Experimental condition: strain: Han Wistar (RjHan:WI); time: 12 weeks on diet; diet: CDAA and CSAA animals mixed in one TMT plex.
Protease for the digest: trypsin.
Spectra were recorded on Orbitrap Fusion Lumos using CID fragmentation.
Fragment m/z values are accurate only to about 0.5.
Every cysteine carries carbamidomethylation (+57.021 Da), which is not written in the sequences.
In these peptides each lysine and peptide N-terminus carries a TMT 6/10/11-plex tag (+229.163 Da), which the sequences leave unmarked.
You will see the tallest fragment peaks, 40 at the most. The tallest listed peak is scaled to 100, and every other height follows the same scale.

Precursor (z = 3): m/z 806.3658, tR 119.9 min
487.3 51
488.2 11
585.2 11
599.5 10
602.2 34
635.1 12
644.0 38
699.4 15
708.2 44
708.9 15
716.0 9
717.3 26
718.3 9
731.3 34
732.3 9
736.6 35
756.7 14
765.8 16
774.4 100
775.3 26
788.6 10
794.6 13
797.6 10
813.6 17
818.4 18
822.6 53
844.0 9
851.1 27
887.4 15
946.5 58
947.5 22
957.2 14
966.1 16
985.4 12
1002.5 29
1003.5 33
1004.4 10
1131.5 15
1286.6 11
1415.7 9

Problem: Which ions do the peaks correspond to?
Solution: 487.3: y4, 717.3: y6 +DD, 774.4: y7 +G, 887.4: y8 +L, 1002.5: y9 +D, 1131.5: y10 +E, 736.6: y14++, 844.0: y16++ +SQ, 731.3: b5, 818.4: b6 +S, 946.5: b7 +Q, 1003.5: b8 +G, 1286.6: b11 +PDA, 644.0: b11++, 1415.7: b12 +E, 765.8: b13++ +D, 822.6: b14++ +L, 851.1: b15++ +G, 966.1: b17++ +DD, 599.5: b10-H2O++, 813.6: b14-H2O++, 957.2: b17-H2O++, 708.2: y13++ or b12++, 985.4: y9-NH3 or b8-H2O, 488.2: y4 13C, 718.3: y6 13C, 732.3: b5 13C, 775.3: y7 13C, 947.5: b7 13C, 1004.4: b8 13C

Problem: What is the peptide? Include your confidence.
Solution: LGDSESQGPDAEDLGDDPSQR (very strong, 99%)